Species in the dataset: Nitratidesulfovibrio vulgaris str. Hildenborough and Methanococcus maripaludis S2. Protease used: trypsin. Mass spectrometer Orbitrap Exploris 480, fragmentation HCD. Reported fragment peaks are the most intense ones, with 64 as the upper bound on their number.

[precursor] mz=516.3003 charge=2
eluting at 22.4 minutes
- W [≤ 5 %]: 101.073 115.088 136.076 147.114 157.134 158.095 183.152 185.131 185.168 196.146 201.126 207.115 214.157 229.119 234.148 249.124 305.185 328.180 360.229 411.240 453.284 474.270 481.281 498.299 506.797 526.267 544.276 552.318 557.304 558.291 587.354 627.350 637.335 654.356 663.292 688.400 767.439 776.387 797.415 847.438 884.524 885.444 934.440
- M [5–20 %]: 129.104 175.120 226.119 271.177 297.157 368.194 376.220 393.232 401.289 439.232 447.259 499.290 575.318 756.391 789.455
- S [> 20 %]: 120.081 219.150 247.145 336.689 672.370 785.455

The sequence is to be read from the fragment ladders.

Charge 2+ and m/z 516.3003 put the neutral mass of the precursor at 1030.586 Da.

y ions, from the C-terminus, starting at water plus a proton (19.018):
y1 147.114: +128.096 = K
y2 234.148: +87.034 = S
y3 305.185: +71.037 = A
y4 376.220: +71.035 = A
y5 447.259: +71.039 = A
y6 575.318: +128.059 = Q
y7 672.370: +97.052 = P
y8 785.455: +113.085 = L/I
y9 884.524: +99.069 = V
Beyond the last y ion, up to the whole peptide (MH+): 147.07 = F

We read the b series from the N-terminus, starting from a proton (1.007):
b2 247.145: +246.138 = a gap (could be F + V, in either order)
b3 360.229: +113.084 = L/I

Match = FVLPQAAASK, mass (calc.) = 1030.581 Da. Caveat: nothing in these steps tells L from I.

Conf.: 99%
Assignments:
672.37 → y7
219.15 → a2
247.15 → b2
785.46 → y8
336.69 → y7²⁺
120.08 → imm. F
393.23 → y8²⁺
447.26 → y5
439.23 → internal PQAAA
575.32 → y6
368.19 → internal PQAA
129.10 → y1-H2O
226.12 → internal PQ
297.16 → internal PQA
376.22 → y4
654.36 → y7-H2O
884.52 → y9
558.29 → y6-NH3
526.27 → internal PQAAAS
360.23 → b3
767.44 → y8-H2O
147.11 → y1
305.19 → y3
234.15 → y2
328.18 → y7-NH3²⁺
101.07 → imm. Q
557.30 → y6-H2O